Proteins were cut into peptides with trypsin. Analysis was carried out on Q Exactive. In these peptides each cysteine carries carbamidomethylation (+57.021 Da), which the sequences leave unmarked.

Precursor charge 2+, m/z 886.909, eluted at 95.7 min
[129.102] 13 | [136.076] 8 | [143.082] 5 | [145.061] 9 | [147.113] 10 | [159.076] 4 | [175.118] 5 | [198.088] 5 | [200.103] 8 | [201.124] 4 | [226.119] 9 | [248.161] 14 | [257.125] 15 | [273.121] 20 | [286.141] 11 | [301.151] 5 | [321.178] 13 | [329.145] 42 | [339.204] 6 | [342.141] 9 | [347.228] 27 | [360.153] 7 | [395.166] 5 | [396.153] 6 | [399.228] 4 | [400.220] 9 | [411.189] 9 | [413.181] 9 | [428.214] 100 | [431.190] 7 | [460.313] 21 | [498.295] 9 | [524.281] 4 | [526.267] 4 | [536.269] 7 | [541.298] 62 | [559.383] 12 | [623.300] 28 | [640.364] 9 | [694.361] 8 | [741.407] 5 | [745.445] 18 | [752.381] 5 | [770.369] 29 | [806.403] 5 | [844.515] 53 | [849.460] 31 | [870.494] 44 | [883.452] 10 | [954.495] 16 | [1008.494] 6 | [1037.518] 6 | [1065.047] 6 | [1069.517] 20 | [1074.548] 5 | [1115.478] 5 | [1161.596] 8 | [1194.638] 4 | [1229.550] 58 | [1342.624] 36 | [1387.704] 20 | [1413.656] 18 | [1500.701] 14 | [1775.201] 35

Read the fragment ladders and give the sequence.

In neutral form, the 2+ precursor at m/z 886.909 has a mass of 1771.803 Da.

Reading the y ions from the C-terminus, with water plus a proton (19.018) as the start:
y1 147.113: +128.095 = K
y3 321.178: +174.065 = tentatively S + S
y5 536.269: +215.091 = possibly N + T, or Q + S (order not shown)
y6 623.300: +87.031 = S
y7 770.369: +147.069 = F
y8 883.452: +113.083 = L/I
y9 954.495: +71.043 = A
y10 1069.517: +115.022 = D
y11 1229.550: +160.033 = C(+57.02)
y12 1342.624: +113.074 = L/I
y14 1500.701: +158.077 = possibly A + S, or G + T (order not shown)
From the final y ion to the full peptide (MH+): 272.11 = an unread stretch

b series, N-terminal residue first, counted from a proton (1.007):
b2 145.061: +144.054 = possibly G + S (order not shown)
b3 273.121: +128.060 = Q
b4 360.153: +87.032 = S
b5 431.190: +71.037 = A

The steps fix [144.054]QSALCDALFS[215.091][174.065]K, where a mass stands for residues that they leave open. L is written for L/I.

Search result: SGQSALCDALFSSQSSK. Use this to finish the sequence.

144.054 = SG (calculated 144.053)
215.091 = SQ (calculated 215.091)
174.065 = SS (calculated 174.064)
Peptide mass: 1771.805 Da (calculated).

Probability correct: 99%
Ions assigned:
m/z 129.102: y1-H2O
m/z 145.061: b2
m/z 147.113: y1
m/z 273.121: b3
m/z 321.178: y3
m/z 342.141: b4-H2O
m/z 360.153: b4
m/z 400.220: int. QSAL
m/z 413.181: b5-H2O
m/z 431.190: b5
m/z 526.267: b6-H2O
m/z 536.269: y5
m/z 623.300: y6
m/z 770.369: y7
m/z 883.452: y8
m/z 954.495: y9
m/z 1069.517: y10
m/z 1229.550: y11
m/z 1342.624: y12
m/z 1500.701: y14